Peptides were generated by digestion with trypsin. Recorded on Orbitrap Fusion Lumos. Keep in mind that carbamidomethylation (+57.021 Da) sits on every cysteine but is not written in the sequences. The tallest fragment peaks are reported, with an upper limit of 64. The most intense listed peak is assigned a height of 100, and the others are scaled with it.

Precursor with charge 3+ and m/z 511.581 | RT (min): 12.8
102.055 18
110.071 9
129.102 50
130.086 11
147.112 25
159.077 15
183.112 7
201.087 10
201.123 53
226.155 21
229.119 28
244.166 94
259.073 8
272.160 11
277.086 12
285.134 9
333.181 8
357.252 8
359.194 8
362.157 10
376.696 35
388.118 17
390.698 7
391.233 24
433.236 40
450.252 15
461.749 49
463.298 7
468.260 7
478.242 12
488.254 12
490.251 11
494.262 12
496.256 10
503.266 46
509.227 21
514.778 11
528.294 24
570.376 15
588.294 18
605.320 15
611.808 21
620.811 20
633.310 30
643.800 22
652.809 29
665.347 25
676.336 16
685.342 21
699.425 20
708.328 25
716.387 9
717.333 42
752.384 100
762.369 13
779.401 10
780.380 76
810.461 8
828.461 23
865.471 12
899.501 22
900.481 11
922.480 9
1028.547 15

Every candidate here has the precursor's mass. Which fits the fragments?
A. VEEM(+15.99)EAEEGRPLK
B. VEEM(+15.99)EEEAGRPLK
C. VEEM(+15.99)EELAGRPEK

A, sequence VEEM(+15.99)EAEEGRPLK. Matched b and y ions per candidate: 13 for A, 11 for B and 9 for C.

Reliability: confident, 98%
Identified fragments:
201.123 a2
129.102 y1-H2O
717.333 y12++
652.809 y11++
229.119 b2
708.328 y12-H2O++
147.112 y1
828.461 y7
899.501 y8
643.800 y11-H2O++
685.342 y12-CH4SO++
620.811 y11-CH4SO++
699.425 y6
588.294 y10++
102.055 immonium E
450.252 y8++
570.376 y5
1028.547 y9
130.086 y1-NH3
514.778 y9++
490.251 prec-CH4SO+++
357.252 y3
810.461 y7-H2O
Probably co-isolated: TGISHHFPK, charge 2, m/z 512.27; its peaks: b2 159.077, y2 244.166, b3 272.160, b4 359.194, b5 496.256, y4 528.294, b6 633.310, y6 752.384, b7 780.380, y7 865.471